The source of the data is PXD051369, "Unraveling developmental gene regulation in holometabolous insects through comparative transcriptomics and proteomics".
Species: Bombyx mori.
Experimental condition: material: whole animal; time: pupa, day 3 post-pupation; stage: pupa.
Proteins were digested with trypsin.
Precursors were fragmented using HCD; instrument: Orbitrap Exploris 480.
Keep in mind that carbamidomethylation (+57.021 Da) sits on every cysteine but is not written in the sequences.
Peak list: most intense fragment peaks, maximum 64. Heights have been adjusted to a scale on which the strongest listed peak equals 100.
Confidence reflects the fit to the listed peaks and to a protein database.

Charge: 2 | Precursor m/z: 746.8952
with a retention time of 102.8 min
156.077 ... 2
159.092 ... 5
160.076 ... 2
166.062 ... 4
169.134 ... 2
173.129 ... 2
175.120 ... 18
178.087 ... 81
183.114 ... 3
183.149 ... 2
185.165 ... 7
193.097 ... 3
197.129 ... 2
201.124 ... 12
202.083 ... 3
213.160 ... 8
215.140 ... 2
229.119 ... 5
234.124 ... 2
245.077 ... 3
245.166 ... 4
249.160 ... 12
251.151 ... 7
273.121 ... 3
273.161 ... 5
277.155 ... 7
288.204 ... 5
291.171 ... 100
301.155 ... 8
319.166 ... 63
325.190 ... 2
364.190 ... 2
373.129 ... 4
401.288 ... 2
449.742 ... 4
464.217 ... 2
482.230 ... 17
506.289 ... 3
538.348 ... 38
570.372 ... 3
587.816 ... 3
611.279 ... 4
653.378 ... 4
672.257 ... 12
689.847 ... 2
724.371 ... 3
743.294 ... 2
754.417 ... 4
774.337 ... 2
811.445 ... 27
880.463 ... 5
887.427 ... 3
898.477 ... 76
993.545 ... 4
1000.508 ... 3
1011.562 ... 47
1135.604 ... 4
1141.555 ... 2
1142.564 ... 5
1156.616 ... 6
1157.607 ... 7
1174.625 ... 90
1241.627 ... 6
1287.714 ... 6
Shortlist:
- [Acetyl]-YIYLSGTDHIIR - 75%
Explained peaks: 173.129 (internal LS-CO), 175.120 (y1), 178.087 (a1), 183.114 (internal LS-H2O), 201.124 (internal LS), 249.160 (internal IY-CO), 251.151 (internal HI), 277.155 (internal IY), 288.204 (y2), 291.171 (a2), 301.155 (b2-H2O), 319.166 (b2), 364.190 (internal YLS), 401.288 (y3), 449.742 (y8^2+), 464.217 (b3-H2O), 482.230 (b3), 506.289 (y9^2+), 538.348 (y4), 587.816 (y10^2+), 653.378 (y5), 754.417 (y6), 811.445 (y7), 880.463 (y8-H2O), 898.477 (y8), 993.545 (y9-H2O), 1011.562 (y9), 1156.616 (y10-H2O), 1157.607 (y10-NH3), 1174.625 (y10), 1287.714 (y11)